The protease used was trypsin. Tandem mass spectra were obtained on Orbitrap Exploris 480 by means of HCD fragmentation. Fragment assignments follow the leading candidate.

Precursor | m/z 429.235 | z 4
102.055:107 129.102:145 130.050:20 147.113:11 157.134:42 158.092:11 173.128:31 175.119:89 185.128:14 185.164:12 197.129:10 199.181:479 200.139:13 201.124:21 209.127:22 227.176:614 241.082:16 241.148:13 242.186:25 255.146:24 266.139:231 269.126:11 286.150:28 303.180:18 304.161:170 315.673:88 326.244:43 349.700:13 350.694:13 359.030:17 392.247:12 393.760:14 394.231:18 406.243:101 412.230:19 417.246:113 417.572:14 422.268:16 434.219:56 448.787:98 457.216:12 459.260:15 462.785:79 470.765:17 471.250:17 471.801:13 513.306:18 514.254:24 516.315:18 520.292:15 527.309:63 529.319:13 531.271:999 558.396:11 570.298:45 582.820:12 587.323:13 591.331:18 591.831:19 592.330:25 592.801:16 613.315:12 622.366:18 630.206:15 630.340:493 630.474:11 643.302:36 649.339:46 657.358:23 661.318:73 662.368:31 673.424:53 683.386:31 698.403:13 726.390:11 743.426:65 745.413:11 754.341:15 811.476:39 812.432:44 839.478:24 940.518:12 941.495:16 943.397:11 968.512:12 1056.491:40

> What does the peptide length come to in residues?
Its length is 14 residues.

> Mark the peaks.
  102.055 immonium E
  158.092 y1-NH3
  175.119 y1
  209.127 y3(2+)
  242.186 b2
  286.150 y2-H2O
  304.161 y2
  406.243 b7(2+)
  417.246 y3
  462.785 b8(2+)
  527.309 b9(2+)
  582.820 b10-H2O(2+)
  591.831 b10(2+)
  592.330 b10(2+) iso1
  643.302 y5-H2O
  649.339 b11(2+)
  661.318 y5
  811.476 b7

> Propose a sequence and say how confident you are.
IKIGRENLEEDLER [almost certain, 99%]
Likely interfering peptide: IIVPMAGR, charge 2, m/z 428.76; its peaks: b2 227.176, y3 303.180, b3 326.244, y4 434.219, y5 531.271, y6 630.340, y7 743.426